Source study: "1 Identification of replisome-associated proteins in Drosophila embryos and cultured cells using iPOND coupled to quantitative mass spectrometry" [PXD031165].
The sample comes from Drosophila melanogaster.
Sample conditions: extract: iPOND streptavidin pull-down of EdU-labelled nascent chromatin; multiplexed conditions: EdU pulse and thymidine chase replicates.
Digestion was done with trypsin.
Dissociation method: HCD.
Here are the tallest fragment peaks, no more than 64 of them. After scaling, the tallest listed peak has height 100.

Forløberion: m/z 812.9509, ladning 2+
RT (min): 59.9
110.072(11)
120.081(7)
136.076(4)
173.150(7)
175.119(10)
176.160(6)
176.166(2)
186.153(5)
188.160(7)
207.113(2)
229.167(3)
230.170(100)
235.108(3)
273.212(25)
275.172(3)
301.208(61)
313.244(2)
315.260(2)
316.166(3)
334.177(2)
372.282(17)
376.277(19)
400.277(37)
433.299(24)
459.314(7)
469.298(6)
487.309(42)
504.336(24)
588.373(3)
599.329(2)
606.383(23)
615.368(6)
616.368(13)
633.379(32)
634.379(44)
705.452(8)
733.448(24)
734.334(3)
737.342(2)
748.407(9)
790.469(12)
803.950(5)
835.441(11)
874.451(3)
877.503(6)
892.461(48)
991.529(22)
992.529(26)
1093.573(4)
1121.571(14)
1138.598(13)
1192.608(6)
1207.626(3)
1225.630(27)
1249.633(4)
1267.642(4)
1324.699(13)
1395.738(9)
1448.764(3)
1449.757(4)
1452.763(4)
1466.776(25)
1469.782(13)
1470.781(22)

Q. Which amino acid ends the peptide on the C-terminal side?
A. Lysine (K).

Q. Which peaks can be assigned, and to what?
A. 376.277 (y1 +K(+229.16)), 433.299 (y2 +G), 504.336 (y3 +A), 633.379 (y4 +Q(+0.98)), 748.407 (y5 +D), 835.441 (y6 +S), 892.461 (y7 +G), 991.529 (y8 +V), 1138.598 (y9 +F), 1225.630 (y10 +S), 1324.699 (y11 +V), 301.208 (b1 +(+229.16)-A), 400.277 (b2 +V), 487.309 (b3 +S), 634.379 (b4 +F), 733.448 (b5 +V), 790.469 (b6 +G), 877.503 (b7 +S), 992.529 (b8 +D), 1121.571 (b9 +Q(+0.98)), 1192.608 (b10 +A), 1249.633 (b11 +G), 615.368 (y4-H2O), 874.451 (y7-H2O), 1207.626 (y10-H2O), 469.298 (b3-H2O), 616.368 (b4-H2O), 273.212 (a1), 372.282 (a2), 459.314 (a3), 606.383 (a4), 705.452 (a5), 1093.573 (a9), 803.950 (prec-H2O²⁺), 207.113 (SF-CO internal), 235.108 (SF internal), 316.166 (VSF-H2O internal), 334.177 (VSF internal), 120.081 (Imm-F), 230.170 (whole tag)

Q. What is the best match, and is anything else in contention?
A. (+229.16)-AVSFVGSDQ(+0.98)AGK(+229.16)
ID confidence: near certain
Alternative assignments: nothing close